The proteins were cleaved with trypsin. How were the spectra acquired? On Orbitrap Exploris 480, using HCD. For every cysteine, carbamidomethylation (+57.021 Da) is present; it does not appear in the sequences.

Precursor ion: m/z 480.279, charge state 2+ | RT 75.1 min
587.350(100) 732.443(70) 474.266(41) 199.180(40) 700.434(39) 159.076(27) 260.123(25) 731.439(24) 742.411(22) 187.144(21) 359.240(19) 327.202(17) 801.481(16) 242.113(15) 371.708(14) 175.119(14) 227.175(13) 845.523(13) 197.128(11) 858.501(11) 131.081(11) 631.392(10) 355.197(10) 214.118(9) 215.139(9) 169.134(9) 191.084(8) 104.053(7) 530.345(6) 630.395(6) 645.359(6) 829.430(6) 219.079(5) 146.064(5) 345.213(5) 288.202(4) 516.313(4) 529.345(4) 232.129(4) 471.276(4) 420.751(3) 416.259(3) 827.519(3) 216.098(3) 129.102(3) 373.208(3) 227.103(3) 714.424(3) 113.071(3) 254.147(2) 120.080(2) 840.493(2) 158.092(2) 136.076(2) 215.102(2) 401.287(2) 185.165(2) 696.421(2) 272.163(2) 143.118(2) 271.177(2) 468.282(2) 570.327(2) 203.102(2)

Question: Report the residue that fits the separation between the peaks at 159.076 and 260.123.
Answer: The interval measures 101.047 and matches threonine (T), residue mass 101.048.

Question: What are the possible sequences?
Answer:
#1 TGTIIDAIR - 99%

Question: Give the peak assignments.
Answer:
mz,ion
131.081,a2
158.092,y1-NH3
159.076,b2
175.119,y1
187.144,int TI-CO
197.128,int TI-H2O
215.139,int TI
232.129,a3
242.113,b3-H2O
254.147,int GTI-H2O
260.123,b3
271.177,y2-NH3
272.163,int GTI
288.202,y2
345.213,a4
355.197,b4-H2O
359.240,y3
373.208,b4
420.751,y8-H2O++
468.282,b5-H2O
471.276,parent-H2O++
474.266,y4
570.327,y5-NH3
587.350,y5
700.434,y6
801.481,y7
840.493,y8-H2O
858.501,y8
Likely co-fragmented peptide: ILTTLQIR, 2+, precursor 479.31. Ions: b2 227.175, y3 416.259, y4 529.345, y5 630.395, y6 731.439